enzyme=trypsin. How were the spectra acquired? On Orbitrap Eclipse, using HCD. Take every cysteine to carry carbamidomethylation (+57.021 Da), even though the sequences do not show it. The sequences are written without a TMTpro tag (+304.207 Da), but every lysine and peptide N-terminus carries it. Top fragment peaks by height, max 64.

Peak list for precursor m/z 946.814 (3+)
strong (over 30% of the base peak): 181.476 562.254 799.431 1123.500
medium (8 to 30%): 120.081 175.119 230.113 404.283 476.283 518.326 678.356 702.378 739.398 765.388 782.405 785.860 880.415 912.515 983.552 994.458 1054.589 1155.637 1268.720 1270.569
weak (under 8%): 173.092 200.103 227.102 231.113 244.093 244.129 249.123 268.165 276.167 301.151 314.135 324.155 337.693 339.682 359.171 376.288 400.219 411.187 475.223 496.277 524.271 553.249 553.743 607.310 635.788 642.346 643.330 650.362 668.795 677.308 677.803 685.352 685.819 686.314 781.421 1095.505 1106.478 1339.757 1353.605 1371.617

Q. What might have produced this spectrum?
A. VNCSDNEFTQALTAAIPPESLTR
Certainty: 0.99

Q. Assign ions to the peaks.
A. 175.119 y1 +R, 276.167 y2 +T, 476.283 y4 +SL, 702.378 y6 +PE, 799.431 y7 +P, 400.219 y7++, 912.515 y8 +I, 983.552 y9 +A, 1054.589 y10 +A, 1155.637 y11 +T, 1268.720 y12 +L, 1339.757 y13 +A, 404.283 b1 +V, 518.326 b2 +N, 678.356 b3 +C, 765.388 b4 +S, 880.415 b5 +D, 994.458 b6 +N, 1123.500 b7 +E, 1270.569 b8 +F, 1371.617 b9 +T, 685.352 y6-NH3, 781.421 y7-H2O, 782.405 y7-NH3, 1106.478 b7-NH3, 1353.605 b9-H2O, 376.288 a1, 650.362 a3, 1095.505 a7, 173.092 TA internal, 200.103 QA internal, 227.102 PE internal, 230.113 TQ internal, 231.113 FT-H2O internal, 244.093 NE internal, 244.129 TAA internal, 249.123 FT internal, 301.151 TQA internal, 314.135 PES internal, 324.155 PPE internal, 411.187 PPES internal, 524.271 PPESL internal, 120.081 F immonium

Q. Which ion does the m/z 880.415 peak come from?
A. Identity of m/z 880.415: b5 - the first 5 residues (VNCSD), charge 1+.